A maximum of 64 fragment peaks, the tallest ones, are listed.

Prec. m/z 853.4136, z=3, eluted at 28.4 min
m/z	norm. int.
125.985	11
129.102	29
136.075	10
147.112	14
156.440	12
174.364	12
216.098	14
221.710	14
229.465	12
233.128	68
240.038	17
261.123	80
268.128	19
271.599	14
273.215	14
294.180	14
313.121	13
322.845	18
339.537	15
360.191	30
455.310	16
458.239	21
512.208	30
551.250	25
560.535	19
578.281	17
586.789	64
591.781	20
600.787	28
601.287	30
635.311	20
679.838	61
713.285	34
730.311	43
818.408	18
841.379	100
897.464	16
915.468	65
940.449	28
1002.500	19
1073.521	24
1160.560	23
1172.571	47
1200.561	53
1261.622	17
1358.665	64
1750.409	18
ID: (pyro)-QREDNSKPYVPTSASPHTNATFK
Probability: 99%
Modified residues: cyclisation to pyroglutamate on the N-terminus
Theoretical neutral mass: 2557.2197 Da
Mass error: -0.3 ppm
Intensity explained: 71%
Bonds covered: 13 of 22
What each peak is: 129.10 is y1-H2O+, 136.08 is imm(Y), 147.11 is y1+, 216.10 is internal-TN, 233.13 is internal-PY-CO, 261.12 is internal-PY, 294.18 is y2+, 360.19 is internal-PYV, 458.24 is y8++, 512.21 is b4+, 551.25 is b9++, 591.78 is b10-H2O++, 600.79 is b10++, 601.29 is b10++ M+1, 679.84 is y13++, 713.29 is b6+, 818.41 is y7+, 841.38 is b7+, 897.46 is y8-H2O+, 915.47 is y8+, 1002.50 is y9+, 1073.52 is y10+, 1160.56 is y11+, 1172.57 is a10+, 1200.56 is b10+, 1261.62 is y12+, 1358.67 is y13+

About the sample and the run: The enzyme used for digestion was trypsin. Measured on Orbitrap Fusion.